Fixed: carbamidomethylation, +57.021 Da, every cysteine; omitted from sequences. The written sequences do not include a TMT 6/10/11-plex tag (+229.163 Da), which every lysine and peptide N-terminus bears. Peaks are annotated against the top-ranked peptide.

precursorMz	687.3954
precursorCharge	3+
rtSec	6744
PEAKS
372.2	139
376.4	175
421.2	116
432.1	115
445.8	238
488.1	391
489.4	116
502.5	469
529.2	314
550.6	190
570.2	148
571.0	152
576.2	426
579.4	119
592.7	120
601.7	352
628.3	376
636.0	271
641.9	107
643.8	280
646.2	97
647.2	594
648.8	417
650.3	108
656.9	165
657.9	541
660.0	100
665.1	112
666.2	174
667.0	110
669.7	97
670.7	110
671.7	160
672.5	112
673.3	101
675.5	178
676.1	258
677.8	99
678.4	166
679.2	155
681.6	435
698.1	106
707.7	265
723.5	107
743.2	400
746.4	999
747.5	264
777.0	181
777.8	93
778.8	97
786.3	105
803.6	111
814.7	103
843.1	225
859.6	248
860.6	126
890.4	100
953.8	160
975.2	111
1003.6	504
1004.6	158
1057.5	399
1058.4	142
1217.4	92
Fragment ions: y7 746.4 | y6 647.2 | b9++ 657.9 | b6 1003.6 | b6++ 502.5 | parent-H2O+++ 681.6 | y5 576.2 | b11++ or b4 743.2 | y10 1057.5 | b8++ 601.7 | y10++ 529.2 | b10++ 707.7 | y7 isotope 747.5 | y15++ or y8 859.6 | b5++ 445.8 | b6 isotope 1004.6 | y10 isotope 1058.4 | b4++ 372.2 | b12++ 786.3 | b5 890.4
Candidate: LRDEFIPTIVASSNLR
ID confidence: 99%
Other candidates: nothing close
PTMs: only the fixed ones; Molecular formula: C89[13C]4H155N24[15N]O27; Error: +0.7 ppm; Cleavages seen: 8 of 15; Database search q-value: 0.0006; Observed mass: 2059.164 Da; Residues whose order the peaks leave open: L1-E4, P7-T8, S13-R16

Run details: Species in the dataset: Homo sapiens and Mus musculus. The digesting enzyme was trypsin. Spectra were acquired by CID fragmentation. Low-resolution MS/MS; allow 0.5 m/z on fragment masses.